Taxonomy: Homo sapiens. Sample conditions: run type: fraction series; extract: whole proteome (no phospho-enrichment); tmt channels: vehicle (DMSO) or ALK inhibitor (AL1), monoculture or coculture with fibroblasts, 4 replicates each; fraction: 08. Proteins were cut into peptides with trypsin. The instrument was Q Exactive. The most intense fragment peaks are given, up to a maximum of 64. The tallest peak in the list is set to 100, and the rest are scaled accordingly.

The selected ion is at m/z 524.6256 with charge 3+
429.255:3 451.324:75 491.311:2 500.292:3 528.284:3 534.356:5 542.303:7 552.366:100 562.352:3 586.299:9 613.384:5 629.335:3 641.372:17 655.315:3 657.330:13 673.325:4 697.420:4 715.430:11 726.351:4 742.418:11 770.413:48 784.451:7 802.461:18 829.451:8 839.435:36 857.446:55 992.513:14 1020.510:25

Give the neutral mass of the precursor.
1570.855 Da, where the mass equals 3 times (m/z − 1.00728).

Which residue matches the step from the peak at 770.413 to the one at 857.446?
The spacing of 87.033 matches serine (S), whose residue mass is 87.032.

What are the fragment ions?
ion	m/z
y1 +K[TMTpro]	451.324
y2 +T	552.366
y3 +Y	715.430
y4 +S	802.461
b5	542.303
b6 +V	641.372
b7 +E	770.413
b8 +S	857.446
b9 +Y	1020.510
y2-H2O	534.356
y3-H2O	697.420
y4-H2O	784.451
b8-H2O	839.435
a7	742.418
a8	829.451
a9	992.513

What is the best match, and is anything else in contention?
- LASRNVESYTK[TMTpro] | fairly confident

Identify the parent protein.
Dolichyl-diphosphooligosaccharide--protein glycosyltransferase subunit 1 (RPN1, P04843), residues 177 to 187.

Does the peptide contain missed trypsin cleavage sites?
The chain stayed uncut after R4, which makes 1.